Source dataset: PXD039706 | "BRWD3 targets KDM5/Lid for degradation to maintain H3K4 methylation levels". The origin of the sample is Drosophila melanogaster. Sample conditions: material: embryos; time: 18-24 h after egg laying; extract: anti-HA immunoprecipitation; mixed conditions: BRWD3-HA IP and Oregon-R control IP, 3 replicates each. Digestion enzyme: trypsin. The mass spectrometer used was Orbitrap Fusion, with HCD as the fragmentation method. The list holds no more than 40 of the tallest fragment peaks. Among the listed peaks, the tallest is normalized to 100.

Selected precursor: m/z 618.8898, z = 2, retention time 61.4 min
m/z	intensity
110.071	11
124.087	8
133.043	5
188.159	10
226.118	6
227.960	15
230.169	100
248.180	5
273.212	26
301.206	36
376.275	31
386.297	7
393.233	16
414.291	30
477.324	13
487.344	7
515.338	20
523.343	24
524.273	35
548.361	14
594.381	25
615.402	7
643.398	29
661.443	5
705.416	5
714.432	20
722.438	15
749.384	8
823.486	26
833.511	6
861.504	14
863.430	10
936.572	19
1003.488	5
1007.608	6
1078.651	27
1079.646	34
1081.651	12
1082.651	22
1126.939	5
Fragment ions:
y1 +K[TMT6plex]: 376.275
y2 +F: 523.343
y3 +A: 594.381
y4 +Q: 722.438
y5 +T: 823.486
y6 +L: 936.572
b1 +[TMT6plex]-A: 301.206
b2 +L: 414.291
b3 +T: 515.338
b4 +Q: 643.398
b5 +A: 714.432
b6 +F: 861.504
y4-17: 705.416
a1: 273.212
a2: 386.297
a3: 487.344
a4: 615.402
a6: 833.511
tag ion: 230.169
Match: [TMT6plex]-ALTQAFK[TMT6plex]
How sure: 0.99
Modified residues: a TMT 6/10/11-plex tag on the N-terminus and a TMT 6/10/11-plex tag on K7
Calculated monoisotopic mass: 1235.7644 Da
Explained intensity: 62%
Cleavages seen: 6 of 6
Protein: Aspartate aminotransferase, cytoplasmic (Got1, Q8IHB4)
Location: 49-55
Peptide ends: one end was not made by the enzyme